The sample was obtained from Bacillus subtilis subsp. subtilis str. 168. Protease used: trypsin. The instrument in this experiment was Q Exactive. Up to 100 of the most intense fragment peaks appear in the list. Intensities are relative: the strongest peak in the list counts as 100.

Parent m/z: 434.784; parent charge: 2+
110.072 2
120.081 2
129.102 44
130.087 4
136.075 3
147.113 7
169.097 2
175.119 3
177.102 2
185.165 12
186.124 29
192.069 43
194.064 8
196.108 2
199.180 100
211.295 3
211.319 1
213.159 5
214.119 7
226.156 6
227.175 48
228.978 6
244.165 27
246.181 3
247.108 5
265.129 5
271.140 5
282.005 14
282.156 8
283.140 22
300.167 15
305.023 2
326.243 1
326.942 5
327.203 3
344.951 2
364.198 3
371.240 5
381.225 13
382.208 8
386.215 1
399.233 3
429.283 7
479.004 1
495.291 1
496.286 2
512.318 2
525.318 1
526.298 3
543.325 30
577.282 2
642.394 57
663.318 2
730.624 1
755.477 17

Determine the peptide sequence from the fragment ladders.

Charge 2+ and m/z 434.784 put the neutral mass of the precursor at 867.553 Da.

y series | from C-terminus | start H2O + H+ (19.018):
y1 147.113: +128.095 = K
y2 244.165: +97.052 = P
y4 429.283: +185.118 = a gap that may be G + K (this step gives no order)
y5 543.325: +114.042 = N
y6 642.394: +99.069 = V
y7 755.477: +113.083 = L/I
Last y ion to whole peptide (MH+): 113.08 = L/I

The b series is read from the N-terminus and starts from a proton (1.007):
b2 227.175: +226.168 = a mass that would fit L/I + L/I
b3 326.243: +99.068 = V

Reading, N- to C-terminus: LLVN<gap 185.118>PK (unresolved stretches are given as masses). I and L are not distinguished.

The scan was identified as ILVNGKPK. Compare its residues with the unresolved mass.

185.118: GK, 185.116 by calculation
Its calculated mass is 867.554 Da, and the precursor gives 867.553.

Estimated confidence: 0.99
Ions assigned:
* 147.11 = y1+
* 244.17 = y2+
* 429.28 = y4+
* 543.33 = y5+
* 642.39 = y6+
* 755.48 = y7+
* 227.18 = b2+
* 326.24 = b3+
* 129.10 = y1-H2O+
* 130.09 = y1-NH3+
* 226.16 = y2-H2O+
* 526.30 = y5-NH3+
* 199.18 = a2+
* 185.17 = internal LV-CO
* 186.12 = internal GK
* 213.16 = internal LV
* 214.12 = internal VN
* 271.14 = internal VNG
* 300.17 = internal NGK
* 327.20 = internal LVN
* 399.23 = internal VNGK